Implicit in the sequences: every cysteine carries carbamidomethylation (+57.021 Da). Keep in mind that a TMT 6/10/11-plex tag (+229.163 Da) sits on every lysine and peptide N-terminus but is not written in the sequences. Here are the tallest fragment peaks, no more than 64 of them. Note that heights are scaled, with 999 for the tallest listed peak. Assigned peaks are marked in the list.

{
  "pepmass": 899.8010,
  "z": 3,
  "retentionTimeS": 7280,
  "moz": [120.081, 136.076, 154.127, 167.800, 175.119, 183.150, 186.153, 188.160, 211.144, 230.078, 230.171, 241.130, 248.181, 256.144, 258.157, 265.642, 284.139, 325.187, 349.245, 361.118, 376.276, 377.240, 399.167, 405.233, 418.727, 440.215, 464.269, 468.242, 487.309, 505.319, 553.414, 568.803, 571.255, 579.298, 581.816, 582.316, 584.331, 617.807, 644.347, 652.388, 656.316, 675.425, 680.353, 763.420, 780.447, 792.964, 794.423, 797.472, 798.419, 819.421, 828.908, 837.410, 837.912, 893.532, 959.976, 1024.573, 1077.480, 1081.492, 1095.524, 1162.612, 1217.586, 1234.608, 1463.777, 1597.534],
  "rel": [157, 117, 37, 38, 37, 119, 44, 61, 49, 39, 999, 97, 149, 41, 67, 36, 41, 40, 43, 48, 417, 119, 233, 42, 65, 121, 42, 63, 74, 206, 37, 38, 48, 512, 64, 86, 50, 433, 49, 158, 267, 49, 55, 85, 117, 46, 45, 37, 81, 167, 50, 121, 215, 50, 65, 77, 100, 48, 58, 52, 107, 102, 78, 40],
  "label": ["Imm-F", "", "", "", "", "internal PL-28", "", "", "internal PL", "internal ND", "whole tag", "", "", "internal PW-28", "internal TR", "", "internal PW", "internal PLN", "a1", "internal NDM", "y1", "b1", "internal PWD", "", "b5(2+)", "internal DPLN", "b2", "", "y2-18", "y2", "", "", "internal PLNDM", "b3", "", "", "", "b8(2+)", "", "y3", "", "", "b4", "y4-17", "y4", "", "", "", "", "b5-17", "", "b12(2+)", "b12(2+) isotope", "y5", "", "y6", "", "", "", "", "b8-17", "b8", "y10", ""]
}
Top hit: FSDTRPWDPLNDMIQFEK (confident)
Molecular formula: C117[13C]8H187N27[15N]2O35S | Mass error: +5.1 ppm | Share of listed intensity explained: 73% | Cleavages seen: 12 of 17 | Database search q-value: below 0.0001 | Measured neutral mass: 2696.381 Da | Residues the ladder does not order: P6-D8, P9-D12

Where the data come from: The sample was prepared from Mus musculus. Digestion: trypsin. Run on Orbitrap Fusion Lumos.